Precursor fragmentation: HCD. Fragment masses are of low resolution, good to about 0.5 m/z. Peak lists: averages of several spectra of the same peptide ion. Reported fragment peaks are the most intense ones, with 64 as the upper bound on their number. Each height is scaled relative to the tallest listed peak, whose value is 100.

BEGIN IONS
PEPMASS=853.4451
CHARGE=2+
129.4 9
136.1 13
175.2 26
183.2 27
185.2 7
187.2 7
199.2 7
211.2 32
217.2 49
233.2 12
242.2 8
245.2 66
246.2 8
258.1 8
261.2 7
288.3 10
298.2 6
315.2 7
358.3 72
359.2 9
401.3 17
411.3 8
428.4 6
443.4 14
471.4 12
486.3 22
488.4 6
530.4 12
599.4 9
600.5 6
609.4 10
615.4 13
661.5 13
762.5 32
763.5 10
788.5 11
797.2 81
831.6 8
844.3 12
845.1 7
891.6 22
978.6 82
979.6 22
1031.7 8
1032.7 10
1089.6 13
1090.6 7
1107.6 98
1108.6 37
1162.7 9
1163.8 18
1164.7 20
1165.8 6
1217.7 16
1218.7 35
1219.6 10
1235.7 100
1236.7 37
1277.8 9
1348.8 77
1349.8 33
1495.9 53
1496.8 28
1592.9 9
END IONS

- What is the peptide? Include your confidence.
  * IPFLQESETMELLR	99%

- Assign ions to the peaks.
  175.2  y(1) +R
288.3  y(2) +L
401.3  y(3) +L
530.4  y(4) +E
661.5  y(5) +M
762.5  y(6) +T
891.6  y(7) +E
978.6  y(8) +S
1107.6  y(9) +E
1235.7  y(10) +Q
1348.8  y(11) +L
1495.9  y(12) +F
1592.9  y(13) +P
797.2  y(13)++
211.2  b(2) +IP
358.3  b(3) +F
471.4  b(4) +L
599.4  b(5) +Q
1089.6  y(9)-H2O
1217.7  y(10)-H2O
1218.7  y(10)-NH3
609.4  y(10)-H2O++
183.2  a(2)
443.4  a(4)
844.3  prec-H2O++
359.2  b(3) isotope
763.5  y(6) isotope
979.6  y(8) isotope
1108.6  y(9) isotope
1219.6  y(10)-NH3 isotope
1236.7  y(10) isotope
1349.8  y(11) isotope
1496.8  y(12) isotope

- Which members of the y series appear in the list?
  y1, y2, y3, y4, y5, y6, y7, y8, y9, y10, y11, y12 and y13.

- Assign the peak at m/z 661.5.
  m/z: 661.5 | Ion: y(5) | Description: the last 5 residues (MELLR), charge 1+

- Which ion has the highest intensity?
  The identity of the m/z 1235.7 peak is y(10): the last 10 residues (QESETMELLR), charge 1+.

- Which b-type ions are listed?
  b2, b3, b4 and b5.